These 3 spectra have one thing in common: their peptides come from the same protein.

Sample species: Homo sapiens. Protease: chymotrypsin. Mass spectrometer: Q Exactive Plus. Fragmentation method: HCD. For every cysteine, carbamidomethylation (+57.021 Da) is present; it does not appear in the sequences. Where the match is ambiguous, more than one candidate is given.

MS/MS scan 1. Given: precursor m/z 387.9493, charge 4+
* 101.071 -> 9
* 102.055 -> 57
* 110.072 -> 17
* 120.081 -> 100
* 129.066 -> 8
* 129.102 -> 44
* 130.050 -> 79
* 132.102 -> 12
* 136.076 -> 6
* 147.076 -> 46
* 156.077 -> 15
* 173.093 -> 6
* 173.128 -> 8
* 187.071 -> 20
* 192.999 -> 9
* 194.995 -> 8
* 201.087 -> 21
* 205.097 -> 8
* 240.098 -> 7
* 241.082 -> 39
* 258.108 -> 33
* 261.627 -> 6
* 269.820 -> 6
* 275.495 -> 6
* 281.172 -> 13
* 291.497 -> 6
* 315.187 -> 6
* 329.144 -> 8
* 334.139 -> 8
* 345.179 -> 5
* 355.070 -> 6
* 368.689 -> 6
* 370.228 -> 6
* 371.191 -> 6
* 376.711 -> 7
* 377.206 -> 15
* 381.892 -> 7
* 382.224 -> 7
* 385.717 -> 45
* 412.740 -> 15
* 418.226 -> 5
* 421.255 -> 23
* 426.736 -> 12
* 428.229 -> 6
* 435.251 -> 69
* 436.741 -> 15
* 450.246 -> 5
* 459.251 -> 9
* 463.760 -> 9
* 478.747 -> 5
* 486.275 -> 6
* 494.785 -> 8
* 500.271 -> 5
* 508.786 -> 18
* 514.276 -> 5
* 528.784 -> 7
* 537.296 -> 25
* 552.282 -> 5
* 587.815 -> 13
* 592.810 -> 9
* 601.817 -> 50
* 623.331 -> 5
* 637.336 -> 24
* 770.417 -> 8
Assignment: KRKQNDVFGEAEQ
Probability: 99%
Ions assigned:
immonium Q: 101.071
immonium E: 102.055
immonium F: 120.081
y1-H2O: 129.066
y1-NH3: 130.050
y1: 147.076
int. EA-CO: 173.093
int. GE: 187.071
int. EA: 201.087
int. FG: 205.097
y2-H2O: 258.108
y3-H2O: 329.144
int. FGE: 334.139
b6-H2O++: 376.711
b6-NH3++: 377.206
b6++: 385.717
b7-NH3++: 426.736
b7++: 435.251
b8-NH3++: 500.271
b8++: 508.786
b9-NH3++: 528.784
b9++: 537.296
b10-H2O++: 592.810
b10++: 601.817
b11++: 637.336

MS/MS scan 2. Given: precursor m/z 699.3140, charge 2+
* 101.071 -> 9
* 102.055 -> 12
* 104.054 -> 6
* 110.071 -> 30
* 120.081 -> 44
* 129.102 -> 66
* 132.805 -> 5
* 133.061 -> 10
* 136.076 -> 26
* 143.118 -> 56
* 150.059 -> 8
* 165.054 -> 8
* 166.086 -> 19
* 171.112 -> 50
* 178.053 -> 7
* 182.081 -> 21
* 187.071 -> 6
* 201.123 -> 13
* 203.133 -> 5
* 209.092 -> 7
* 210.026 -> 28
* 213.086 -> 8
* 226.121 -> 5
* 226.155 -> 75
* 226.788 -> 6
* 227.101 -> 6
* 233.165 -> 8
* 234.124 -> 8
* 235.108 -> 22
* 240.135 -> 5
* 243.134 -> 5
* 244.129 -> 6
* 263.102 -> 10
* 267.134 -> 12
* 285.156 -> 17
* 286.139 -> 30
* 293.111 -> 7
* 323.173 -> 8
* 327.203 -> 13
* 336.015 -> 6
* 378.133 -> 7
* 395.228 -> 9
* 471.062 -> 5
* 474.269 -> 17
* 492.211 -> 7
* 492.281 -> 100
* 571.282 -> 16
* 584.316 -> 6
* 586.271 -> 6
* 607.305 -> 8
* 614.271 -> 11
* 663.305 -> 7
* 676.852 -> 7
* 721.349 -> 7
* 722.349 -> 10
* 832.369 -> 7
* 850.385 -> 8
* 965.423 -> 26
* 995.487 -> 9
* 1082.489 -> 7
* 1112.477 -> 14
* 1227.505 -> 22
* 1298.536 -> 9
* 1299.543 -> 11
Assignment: VAN[Deamidated]FDENDPKTF
Probability: 99%
Ions assigned:
immonium E: 102.055
immonium F: 120.081
a2: 143.118
y1: 166.086
b2: 171.112
int. AN[Deamidated]: 187.071
int. DP: 213.086
int. PK: 226.155
int. N[Deamidated]F-CO: 235.108
int. N[Deamidated]F: 263.102
y2: 267.134
b3: 286.139
int. PKT: 327.203
y3: 395.228
y4-H2O: 474.269
y4: 492.281
y5: 607.305
y10++: 614.271
y6: 721.349
y7-H2O: 832.369
y7: 850.385
y8: 965.423
y9: 1112.477
y10: 1227.505
y11: 1298.536
y11 isotope: 1299.543

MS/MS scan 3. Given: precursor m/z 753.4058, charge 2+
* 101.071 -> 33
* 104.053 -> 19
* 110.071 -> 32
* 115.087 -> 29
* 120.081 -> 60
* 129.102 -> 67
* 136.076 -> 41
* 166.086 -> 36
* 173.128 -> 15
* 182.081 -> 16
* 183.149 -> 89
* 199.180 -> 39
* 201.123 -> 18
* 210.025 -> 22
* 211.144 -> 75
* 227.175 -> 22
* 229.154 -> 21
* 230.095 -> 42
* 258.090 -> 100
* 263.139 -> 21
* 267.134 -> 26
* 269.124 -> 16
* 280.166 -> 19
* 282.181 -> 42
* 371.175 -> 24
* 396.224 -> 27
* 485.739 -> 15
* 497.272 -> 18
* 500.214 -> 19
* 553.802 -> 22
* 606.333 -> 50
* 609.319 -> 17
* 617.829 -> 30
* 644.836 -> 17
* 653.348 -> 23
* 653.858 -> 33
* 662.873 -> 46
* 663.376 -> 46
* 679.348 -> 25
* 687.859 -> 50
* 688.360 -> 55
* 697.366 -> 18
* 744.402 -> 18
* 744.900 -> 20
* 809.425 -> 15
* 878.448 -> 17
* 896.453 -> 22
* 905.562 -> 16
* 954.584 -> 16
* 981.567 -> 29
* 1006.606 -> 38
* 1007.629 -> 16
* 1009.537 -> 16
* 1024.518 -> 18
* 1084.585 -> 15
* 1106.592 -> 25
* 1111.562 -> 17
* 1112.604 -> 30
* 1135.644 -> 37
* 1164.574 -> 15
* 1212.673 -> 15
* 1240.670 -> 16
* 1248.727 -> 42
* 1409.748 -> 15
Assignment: PCLETVNRIKLY
Probability: 90%
Ions assigned:
immonium Y: 136.076
y1: 182.081
a2: 230.095
b2: 258.090
b3: 371.175
b8++: 485.739
b4: 500.214
b10++: 606.333
b11-H2O++: 653.858
b11++: 662.873
b11++ isotope: 663.376
precursor-H2O++: 744.402
precursor-NH3++: 744.900
y7: 905.562
y8: 1006.606
y9: 1135.644
y10: 1248.727

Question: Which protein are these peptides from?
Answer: Rab GDP dissociation inhibitor alpha (GDI1, P31150).

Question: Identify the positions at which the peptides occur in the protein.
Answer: VANFDENDPKTF (147-158), PCLETVNRIKLY (201-212), KRKQNDVFGEAEQ (435-447).

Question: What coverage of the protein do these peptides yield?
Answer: Covered residues: 37/447 (8%).